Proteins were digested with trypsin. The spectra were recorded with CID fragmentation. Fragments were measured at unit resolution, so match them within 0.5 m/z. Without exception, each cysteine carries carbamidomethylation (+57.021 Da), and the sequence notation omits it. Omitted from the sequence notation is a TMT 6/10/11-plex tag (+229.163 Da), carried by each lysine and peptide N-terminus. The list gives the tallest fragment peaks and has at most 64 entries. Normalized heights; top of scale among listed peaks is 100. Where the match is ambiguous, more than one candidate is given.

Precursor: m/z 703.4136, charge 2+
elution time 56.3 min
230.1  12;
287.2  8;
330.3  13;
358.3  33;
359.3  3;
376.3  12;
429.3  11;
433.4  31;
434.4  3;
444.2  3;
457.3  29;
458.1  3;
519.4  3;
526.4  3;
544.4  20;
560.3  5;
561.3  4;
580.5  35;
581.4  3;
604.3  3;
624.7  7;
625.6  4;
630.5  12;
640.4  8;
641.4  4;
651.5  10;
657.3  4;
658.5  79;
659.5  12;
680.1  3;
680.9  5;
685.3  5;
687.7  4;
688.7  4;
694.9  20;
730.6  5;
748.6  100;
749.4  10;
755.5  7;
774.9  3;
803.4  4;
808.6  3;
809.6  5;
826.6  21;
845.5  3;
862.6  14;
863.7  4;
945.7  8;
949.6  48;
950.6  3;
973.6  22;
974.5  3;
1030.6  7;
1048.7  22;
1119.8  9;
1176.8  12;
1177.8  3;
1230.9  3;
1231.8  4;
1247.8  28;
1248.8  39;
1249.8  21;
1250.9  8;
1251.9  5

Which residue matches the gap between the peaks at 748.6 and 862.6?
Peak-to-peak difference 114.0; matches asparagine (N), residue mass 114.0.

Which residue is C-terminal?
K (lysine).

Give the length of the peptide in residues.
Residues: 10.

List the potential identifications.
1) GAVSNPAFGK 99%

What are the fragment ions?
[(748.6, "y5"), (658.5, "b5"), (949.6, "y7"), (580.5, "y3"), (358.3, "b2"), (433.4, "y2"), (457.3, "b3"), (973.6, "b8"), (1048.7, "y8"), (826.6, "b7"), (544.4, "b4"), (862.6, "y6"), (330.3, "a2"), (659.5, "b5 iso1"), (376.3, "y1"), (429.3, "a3"), (651.5, "y4"), (749.4, "y5 iso1"), (1119.8, "y9"), (287.2, "b1"), (640.4, "b5-H2O"), (945.7, "a8"), (755.5, "b6"), (730.6, "y5-H2O"), (809.6, "b7-NH3"), (863.7, "y6 iso1"), (845.5, "y6-NH3"), (458.1, "b3 iso1"), (581.4, "y3 iso1"), (526.4, "b4-H2O"), (434.4, "y2 iso1"), (808.6, "b7-H2O"), (950.6, "y7 iso1"), (974.5, "b8 iso1")]